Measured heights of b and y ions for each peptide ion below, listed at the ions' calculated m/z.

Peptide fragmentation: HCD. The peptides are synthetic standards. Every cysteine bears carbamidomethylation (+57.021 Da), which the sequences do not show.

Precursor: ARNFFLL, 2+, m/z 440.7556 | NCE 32
132.1019: 400 (y1)
228.1455: 30 (b2)
245.1860: 140 (y2)
342.1884: 120 (b3)
489.2568: 500 (b4)
636.3253: 1000 (b5)
749.4093: 370 (b6)

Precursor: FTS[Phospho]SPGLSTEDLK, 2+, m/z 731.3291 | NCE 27
147.1128: 60 (y1)
249.1234: 230 (b2)
260.1969: 160 (y2)
375.2238: 50 (y3)
416.1217: 60 (b3)
480.2558: 320 (y9^2+)
503.1537: 20 (b4)
504.2664: 30 (y4)
523.7719: 20 (y10^2+)
605.3141: 80 (y5)
657.7949: 20 (y12^2+)
692.3461: 290 (y6)
805.4302: 50 (y7)
862.4517: 200 (y8)
959.5044: 1000 (y9)
1046.5364: 150 (y10)
1202.4613: 30 (b11)
1213.5348: 150 (y11)
1314.5825: 10 (y12)

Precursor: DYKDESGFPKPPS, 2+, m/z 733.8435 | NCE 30
106.0499: 10 (y1)
203.1026: 350 (y2)
300.1554: 1000 (y3)
407.1925: 20 (b3)
428.2504: 30 (y4)
522.2195: 70 (b4)
525.3031: 110 (y5)
594.7984: 140 (y11^2+)
632.7958: 60 (b11^2+)
651.2620: 50 (b5)
672.3715: 10 (y6)
676.3301: 80 (y12^2+)
681.3223: 20 (b12^2+)
729.3930: 30 (y7)
738.2941: 30 (b6)
795.3156: 20 (b7)
816.4250: 50 (y8)
942.3840: 160 (b8)
945.4677: 60 (y9)
1060.4945: 110 (y10)
1167.5317: 100 (b10)
1188.5895: 20 (y11)
1264.5845: 20 (b11)